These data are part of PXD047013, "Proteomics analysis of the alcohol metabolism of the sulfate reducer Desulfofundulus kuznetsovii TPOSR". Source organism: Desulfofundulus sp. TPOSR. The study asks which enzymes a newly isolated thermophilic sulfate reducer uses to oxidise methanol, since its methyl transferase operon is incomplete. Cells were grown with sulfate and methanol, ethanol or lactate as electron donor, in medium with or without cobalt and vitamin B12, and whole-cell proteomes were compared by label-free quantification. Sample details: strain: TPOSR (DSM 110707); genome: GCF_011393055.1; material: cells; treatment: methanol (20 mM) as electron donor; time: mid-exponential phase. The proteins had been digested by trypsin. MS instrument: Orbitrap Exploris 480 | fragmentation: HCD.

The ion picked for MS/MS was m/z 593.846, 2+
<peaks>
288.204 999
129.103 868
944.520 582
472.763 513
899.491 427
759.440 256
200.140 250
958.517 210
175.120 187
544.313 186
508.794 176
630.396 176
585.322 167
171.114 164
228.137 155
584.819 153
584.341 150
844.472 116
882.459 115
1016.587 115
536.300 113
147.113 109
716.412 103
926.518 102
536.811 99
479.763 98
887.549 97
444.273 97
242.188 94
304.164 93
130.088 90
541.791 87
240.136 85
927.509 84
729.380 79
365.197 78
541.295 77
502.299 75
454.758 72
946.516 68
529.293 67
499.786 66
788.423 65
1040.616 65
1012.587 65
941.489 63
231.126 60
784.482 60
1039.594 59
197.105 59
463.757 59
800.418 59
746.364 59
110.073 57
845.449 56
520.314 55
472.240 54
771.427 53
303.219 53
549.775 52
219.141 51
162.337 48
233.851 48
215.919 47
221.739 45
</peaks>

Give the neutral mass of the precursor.
1185.677 Da [(m/z − 1.00728) × 2].

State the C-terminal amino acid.
R = arginine.

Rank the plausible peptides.
VAEKEKVDIR 0.99

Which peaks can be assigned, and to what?
175.120 → y1
288.204 → y2
502.299 → y4
630.396 → y5
759.440 → y6
444.273 → y7^2
1016.587 → y8
508.794 → y8^2
544.313 → y9^2
171.114 → b2
899.491 → b8
1012.587 → b9
499.786 → y8-18^2
882.459 → b8-17

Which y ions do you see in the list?
y1, y2, y4, y5, y6, y7, y8 and y9.

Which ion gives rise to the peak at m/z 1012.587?
The m/z 1012.587 peak is b9, meaning the first 9 residues (VAEKEKVDI), charge 1+.

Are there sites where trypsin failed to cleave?
n = 2; after K4 and K6.